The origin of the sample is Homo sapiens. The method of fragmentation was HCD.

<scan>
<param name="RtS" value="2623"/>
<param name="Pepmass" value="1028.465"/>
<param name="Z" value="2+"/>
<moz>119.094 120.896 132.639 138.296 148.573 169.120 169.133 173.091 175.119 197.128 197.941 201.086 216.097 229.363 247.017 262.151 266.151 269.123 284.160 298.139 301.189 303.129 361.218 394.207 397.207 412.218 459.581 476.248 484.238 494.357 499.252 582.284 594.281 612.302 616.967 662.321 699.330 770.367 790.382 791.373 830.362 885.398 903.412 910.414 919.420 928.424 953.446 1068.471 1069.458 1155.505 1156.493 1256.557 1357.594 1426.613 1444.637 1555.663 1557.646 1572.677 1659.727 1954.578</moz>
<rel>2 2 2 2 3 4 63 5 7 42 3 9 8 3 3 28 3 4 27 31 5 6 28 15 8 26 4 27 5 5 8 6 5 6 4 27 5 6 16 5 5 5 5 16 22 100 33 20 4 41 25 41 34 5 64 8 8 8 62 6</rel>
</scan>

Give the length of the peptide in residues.
Length: 18 residues.

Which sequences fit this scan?
AEPVSQSTTSDYQWDVSR
Match confidence: high

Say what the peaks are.
928.42 y16 2+, 1444.64 y12, 169.13 internal PV-CO, 1659.73 y14, 197.13 internal PV, 1256.56 y10, 1155.51 y9, 1357.59 y11, 953.45 y7, 298.14 b3, 361.22 y3, 262.15 y2, 662.32 y5, 284.16 internal PVS, 476.25 y4, 412.22 internal PVSQ, 919.42 y16-H2O 2+, 1068.47 y8, 790.38 y6, 201.09 b2, 1572.68 y13, 1555.66 y13-NH3, 499.25 internal PVSQS, 216.10 internal SQ, 397.21 b4, 175.12 y1, 303.13 internal SQS, 612.30 b6, 173.09 a2, 594.28 b6-H2O, 1426.61 y12-H2O, 484.24 b5, 830.36 y14 2+, 699.33 b7, 266.15 internal PVS-H2O

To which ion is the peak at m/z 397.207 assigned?
For m/z 397.207, the assignment is b4: the first 4 residues (AEPV), charge 1+.

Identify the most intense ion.
The peak at m/z 928.424 is y16 2+: the last 16 residues (PVSQSTTSDYQWDVSR), charge 2+.